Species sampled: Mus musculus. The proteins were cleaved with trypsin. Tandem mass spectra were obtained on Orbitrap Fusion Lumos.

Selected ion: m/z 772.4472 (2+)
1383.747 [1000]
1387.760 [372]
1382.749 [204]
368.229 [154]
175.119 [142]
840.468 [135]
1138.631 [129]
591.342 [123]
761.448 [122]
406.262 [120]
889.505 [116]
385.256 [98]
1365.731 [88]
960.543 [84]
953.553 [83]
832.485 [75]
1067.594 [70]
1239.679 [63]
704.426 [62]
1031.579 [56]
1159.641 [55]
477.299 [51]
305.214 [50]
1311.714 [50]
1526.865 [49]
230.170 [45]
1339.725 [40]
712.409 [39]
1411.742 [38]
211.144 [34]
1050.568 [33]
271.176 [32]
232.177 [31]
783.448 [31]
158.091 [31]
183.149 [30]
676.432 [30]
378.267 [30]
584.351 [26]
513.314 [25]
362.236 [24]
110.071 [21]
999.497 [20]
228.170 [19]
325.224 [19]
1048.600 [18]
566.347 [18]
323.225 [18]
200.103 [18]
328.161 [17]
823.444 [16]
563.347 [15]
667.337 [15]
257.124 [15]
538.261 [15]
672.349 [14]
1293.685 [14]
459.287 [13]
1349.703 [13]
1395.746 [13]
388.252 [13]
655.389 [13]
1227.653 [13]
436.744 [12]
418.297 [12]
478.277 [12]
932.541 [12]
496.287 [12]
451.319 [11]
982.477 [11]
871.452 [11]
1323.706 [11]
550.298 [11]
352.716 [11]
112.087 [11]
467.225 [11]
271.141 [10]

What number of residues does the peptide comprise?
Peptide length = 13 residues.

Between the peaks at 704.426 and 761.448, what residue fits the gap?
Gap: 57.022 | Match: glycine (G) | Residue mass: 57.021

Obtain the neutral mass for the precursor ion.
1542.880 Da, the result of (m/z minus 1.00728) times 2.

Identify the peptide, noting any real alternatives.
[TMTpro]-TANLGAGAAQPLR (near certain)

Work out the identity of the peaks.
175.119 (y1 +R) | 385.256 (y3 +PL) | 513.314 (y4 +Q) | 584.351 (y5 +A) | 655.389 (y6 +A) | 712.409 (y7 +G) | 783.448 (y8 +A) | 840.468 (y9 +G) | 953.553 (y10 +L) | 1067.594 (y11 +N) | 1138.631 (y12 +A) | 406.262 (b1 +[TMTpro]-T) | 477.299 (b2 +A) | 591.342 (b3 +N) | 704.426 (b4 +L) | 761.448 (b5 +G) | 832.485 (b6 +A) | 889.505 (b7 +G) | 960.543 (b8 +A) | 1031.579 (b9 +A) | 1159.641 (b10 +Q) | 158.091 (y1-17) | 271.176 (y2-17) | 368.229 (y3-17) | 496.287 (y4-17) | 823.444 (y9-17) | 1050.568 (y11-17) | 459.287 (b2-18) | 378.267 (a1) | 563.347 (a3) | 676.432 (a4) | 183.149 (internal PL-28) | 200.103 (internal AQ) | 211.144 (internal PL) | 257.124 (internal GAGA) | 271.141 (internal AAQ) | 328.161 (internal GAAQ) | 112.087 (imm. R-17) | 305.214 (intact tag)